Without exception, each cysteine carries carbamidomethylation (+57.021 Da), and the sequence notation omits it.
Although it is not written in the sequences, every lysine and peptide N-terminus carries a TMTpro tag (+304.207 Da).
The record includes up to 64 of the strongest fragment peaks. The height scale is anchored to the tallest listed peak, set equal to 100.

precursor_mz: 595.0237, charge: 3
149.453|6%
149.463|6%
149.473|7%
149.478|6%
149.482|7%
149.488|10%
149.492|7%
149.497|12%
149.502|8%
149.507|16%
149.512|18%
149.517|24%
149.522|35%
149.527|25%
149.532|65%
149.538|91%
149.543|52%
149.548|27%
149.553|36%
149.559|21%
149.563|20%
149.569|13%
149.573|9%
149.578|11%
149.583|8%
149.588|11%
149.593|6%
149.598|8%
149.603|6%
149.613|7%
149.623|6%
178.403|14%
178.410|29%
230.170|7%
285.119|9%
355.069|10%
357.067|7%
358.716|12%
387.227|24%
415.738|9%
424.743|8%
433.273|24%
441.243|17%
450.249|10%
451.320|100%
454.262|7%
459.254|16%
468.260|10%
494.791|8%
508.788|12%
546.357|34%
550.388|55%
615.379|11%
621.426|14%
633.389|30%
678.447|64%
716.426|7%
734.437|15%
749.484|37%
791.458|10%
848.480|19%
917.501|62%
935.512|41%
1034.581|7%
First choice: QLSTGGSVAGAVK
Est. probability: 0.99
Modified residues: only the fixed ones; Matched intensity: 40%; Bonds covered: 12 of 12; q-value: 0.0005; Protein's organism: Homo sapiens; Specificity: one end was not made by the enzyme
Annotated peaks: [(433.273, "b_1"), (451.320, "y_1"), (546.357, "b_2"), (550.388, "y_2"), (615.379, "b_3-H2O"), (621.426, "y_3"), (633.389, "b_3"), (678.447, "y_4"), (716.426, "b_4-H2O"), (734.437, "b_4"), (749.484, "y_5"), (791.458, "b_5"), (848.480, "b_6"), (917.501, "b_7-H2O"), (935.512, "b_7"), (1034.581, "b_8")]

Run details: This one is from Homo sapiens. The study tests whether degrading MDM2 (KTX-049, KT-253) activates p53 more potently than inhibiting it (DS-3032) in Merkel cell carcinoma. In this dataset, virus-positive MCC cell lines MKL-1 and WaGa were treated in triplicate with DMSO, KTX-049 or DS-3032 for 1 or 24 h. Their proteomes were profiled by TMT multiplexing, with each run being one fraction of a cell-line plex. For digestion, trypsin was used. Which instrument and fragmentation? Orbitrap Fusion Lumos and HCD.